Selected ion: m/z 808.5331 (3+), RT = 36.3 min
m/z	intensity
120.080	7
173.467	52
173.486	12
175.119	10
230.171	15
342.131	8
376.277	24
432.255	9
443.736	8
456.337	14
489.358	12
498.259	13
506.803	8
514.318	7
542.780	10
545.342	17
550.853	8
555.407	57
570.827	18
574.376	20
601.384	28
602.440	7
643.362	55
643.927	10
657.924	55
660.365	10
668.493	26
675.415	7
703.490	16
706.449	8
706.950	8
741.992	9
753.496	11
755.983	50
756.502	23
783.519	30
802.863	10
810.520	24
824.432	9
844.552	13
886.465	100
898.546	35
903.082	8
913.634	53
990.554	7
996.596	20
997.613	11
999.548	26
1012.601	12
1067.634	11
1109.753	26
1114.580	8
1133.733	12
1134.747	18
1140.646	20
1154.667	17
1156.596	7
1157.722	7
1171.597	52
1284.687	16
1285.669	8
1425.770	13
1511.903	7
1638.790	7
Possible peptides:
1. (tmt)-ATEIK(tmt)VTLPVPITLIK(tmt) (99%)
Formula: C106[13C]12H206N21[15N]3O28; Mass error: +1.1 ppm; Intensity explained: 26%; Bonds covered: 9 of 15; Stretches of unproven order: A1-V6, P11-I12
Assignments: 230.171 = tag ion, 376.277 = y1, 489.358 = y2, 550.853 = b6++, 601.384 = b7++, 602.440 = y3, 657.924 = b8++, 703.490 = y4, 706.449 = b9++, 706.950 = b9++ isotope, 755.983 = b10++, 802.863 = parent-NH3+++, 913.634 = y6, 1109.753 = y8

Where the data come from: Origin (species): Chlamydomonas reinhardtii. Sample details: material: extracellular vesicles from culture medium. The peptides result from digestion with trypsin. Acquisition details: instrument Orbitrap Fusion, fragmentation HCD.